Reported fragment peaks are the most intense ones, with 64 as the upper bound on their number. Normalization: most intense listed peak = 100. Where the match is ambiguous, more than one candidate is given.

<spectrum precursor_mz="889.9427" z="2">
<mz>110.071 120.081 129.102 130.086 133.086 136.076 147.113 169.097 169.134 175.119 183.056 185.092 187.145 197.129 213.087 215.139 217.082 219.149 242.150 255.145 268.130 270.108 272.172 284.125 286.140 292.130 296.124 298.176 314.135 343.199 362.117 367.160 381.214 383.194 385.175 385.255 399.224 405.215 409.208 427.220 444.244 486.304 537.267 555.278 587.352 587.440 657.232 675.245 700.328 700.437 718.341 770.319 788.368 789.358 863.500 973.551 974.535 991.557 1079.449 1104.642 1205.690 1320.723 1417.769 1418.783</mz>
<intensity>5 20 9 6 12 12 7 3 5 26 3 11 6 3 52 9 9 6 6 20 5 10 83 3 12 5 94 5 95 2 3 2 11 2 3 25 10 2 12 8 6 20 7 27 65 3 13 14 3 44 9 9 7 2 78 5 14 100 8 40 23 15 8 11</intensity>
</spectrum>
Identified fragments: 120.081 (F immonium), 136.076 (Y immonium), 169.097 (internal AP), 175.119 (y1), 185.092 (internal PD-CO), 187.145 (internal TL-CO), 197.129 (internal TL-H2O), 213.087 (internal PD), 215.139 (internal TL), 217.082 (internal DT), 242.150 (internal LQ), 255.145 (y2-NH3), 272.172 (y2), 284.125 (internal APD), 292.130 (internal QY), 296.124 (internal PDT-H2O), 314.135 (internal PDT), 343.199 (internal TLQ), 362.117 (b3), 385.255 (y3), 405.215 (internal LQY), 427.220 (internal PDTL), 486.304 (y4), 555.278 (internal PDTLQ), 587.352 (y5), 657.232 (b6-H2O), 675.245 (b6), 700.437 (y6), 718.341 (internal PDTLQY), 770.319 (b7-H2O), 863.500 (y7), 973.551 (y8-H2O), 974.535 (y8-NH3), 991.557 (y8), 1079.449 (b9), 1104.642 (y9), 1205.690 (y10), 1320.723 (y11), 1417.769 (y12), 1418.783 (y12 13C)
Sequence: C[+39.9949]FAPDTLQYITTLPR (0.70)
Measured neutral mass: 1777.871 Da

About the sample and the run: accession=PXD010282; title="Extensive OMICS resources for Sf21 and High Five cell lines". The study covers Spodoptera frugiperda and Trichoplusia ni. Recorded for this sample: strain: Sf21; material: cells; extract: tryptic peptides, high pH reversed-phase prefractionated; method: MaxQuant Andromeda peak list, HCD FTMS. The proteins were cleaved with trypsin. Processing: isotope clusters collapsed and converted to charge 1; other peaks left as measured.